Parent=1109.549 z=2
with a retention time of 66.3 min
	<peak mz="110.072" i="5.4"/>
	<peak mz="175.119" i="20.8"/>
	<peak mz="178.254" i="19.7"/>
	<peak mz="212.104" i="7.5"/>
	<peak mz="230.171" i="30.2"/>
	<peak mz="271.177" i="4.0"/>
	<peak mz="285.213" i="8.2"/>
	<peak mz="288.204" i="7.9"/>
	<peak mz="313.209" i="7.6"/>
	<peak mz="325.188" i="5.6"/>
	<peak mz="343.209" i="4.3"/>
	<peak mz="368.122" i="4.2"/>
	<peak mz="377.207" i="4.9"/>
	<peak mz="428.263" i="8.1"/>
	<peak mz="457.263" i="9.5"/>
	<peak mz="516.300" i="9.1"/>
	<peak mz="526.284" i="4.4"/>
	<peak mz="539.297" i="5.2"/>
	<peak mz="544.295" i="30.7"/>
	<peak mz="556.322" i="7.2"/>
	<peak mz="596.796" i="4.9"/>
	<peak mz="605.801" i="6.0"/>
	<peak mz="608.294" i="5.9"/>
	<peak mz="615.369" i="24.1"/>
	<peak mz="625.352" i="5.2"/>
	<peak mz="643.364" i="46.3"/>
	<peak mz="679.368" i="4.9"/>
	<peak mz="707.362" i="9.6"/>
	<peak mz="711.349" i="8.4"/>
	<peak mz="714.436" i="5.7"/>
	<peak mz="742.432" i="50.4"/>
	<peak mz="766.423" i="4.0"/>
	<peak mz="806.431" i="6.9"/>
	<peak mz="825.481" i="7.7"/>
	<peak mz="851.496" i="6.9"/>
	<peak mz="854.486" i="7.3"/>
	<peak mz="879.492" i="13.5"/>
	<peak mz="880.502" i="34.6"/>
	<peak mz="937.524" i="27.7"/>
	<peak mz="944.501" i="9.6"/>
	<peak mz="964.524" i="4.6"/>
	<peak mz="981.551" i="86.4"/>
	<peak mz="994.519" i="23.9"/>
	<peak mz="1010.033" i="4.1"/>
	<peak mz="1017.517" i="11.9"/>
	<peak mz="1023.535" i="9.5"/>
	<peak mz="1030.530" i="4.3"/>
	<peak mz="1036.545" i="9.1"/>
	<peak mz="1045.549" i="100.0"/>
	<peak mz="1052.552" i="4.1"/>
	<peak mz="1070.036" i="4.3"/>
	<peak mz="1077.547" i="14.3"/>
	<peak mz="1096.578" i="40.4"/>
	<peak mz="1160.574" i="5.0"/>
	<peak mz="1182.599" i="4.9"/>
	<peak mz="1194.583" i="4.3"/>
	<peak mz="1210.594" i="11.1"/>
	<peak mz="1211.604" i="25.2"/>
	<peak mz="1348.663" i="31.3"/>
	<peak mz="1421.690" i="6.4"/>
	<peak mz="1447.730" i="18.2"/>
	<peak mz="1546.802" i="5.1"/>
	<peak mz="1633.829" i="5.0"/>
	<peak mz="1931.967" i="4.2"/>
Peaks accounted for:
m/z 110.072: immonium H
m/z 175.119: y1
m/z 230.171: tag ion
m/z 271.177: y2-NH3
m/z 288.204: y2
m/z 377.207: b1
m/z 428.263: y4-CH4SO
m/z 457.263: b3-CH4SO
m/z 544.295: b4-CH4SO
m/z 556.322: y5-CH4SO
m/z 608.294: b4
m/z 643.364: b5-CH4SO
m/z 679.368: a5
m/z 707.362: b5
m/z 742.432: b6-CH4SO
m/z 806.431: b6
m/z 879.492: b7-CH4SO
m/z 880.502: y8-CH4SO
m/z 944.501: y8
m/z 981.551: y9-CH4SO
m/z 994.519: b8-CH4SO
m/z 1045.549: y9
m/z 1077.547: precursor-CH4SO^2
m/z 1096.578: y10-CH4SO
m/z 1160.574: y10
m/z 1210.594: b10-CH4SO
m/z 1211.604: y11-CH4SO
m/z 1348.663: y12-CH4SO
m/z 1421.690: b12-CH4SO
m/z 1447.730: y13-CH4SO
m/z 1546.802: y14-CH4SO
m/z 1633.829: y15-CH4SO
Possible sequences:
* (tmt)-M(ox)GSSVVHDDTPNIQGM(ox)IR [secure, 99%]
Modified residues: a TMT 6/10/11-plex tag on the N-terminus, oxidation on M1 and oxidation on M16; Elemental formula: C88[13C]4H153N26[15N]O32S2; Calculated mass: 2217.0721 Da; Matched intensity: 73%; Protein: Large ribosomal subunit protein uL30 (rpmD, B8G1Y4); Organism: Desulfitobacterium hafniense

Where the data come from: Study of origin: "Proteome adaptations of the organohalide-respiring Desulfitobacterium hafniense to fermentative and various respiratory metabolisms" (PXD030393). Organism of origin: Desulfitobacterium hafniense DCB-2. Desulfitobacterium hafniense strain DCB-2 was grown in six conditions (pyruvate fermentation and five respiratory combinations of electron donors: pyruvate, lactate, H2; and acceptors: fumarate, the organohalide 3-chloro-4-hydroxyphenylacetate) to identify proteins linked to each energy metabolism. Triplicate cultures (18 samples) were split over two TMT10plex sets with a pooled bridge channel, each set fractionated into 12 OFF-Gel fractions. Sample conditions: strain: DCB-2; material: cells; extract: OFF-Gel peptide fraction; fraction: 04. Digest: trypsin. Peptides were fragmented with HCD and the spectra were recorded on Orbitrap Fusion Lumos.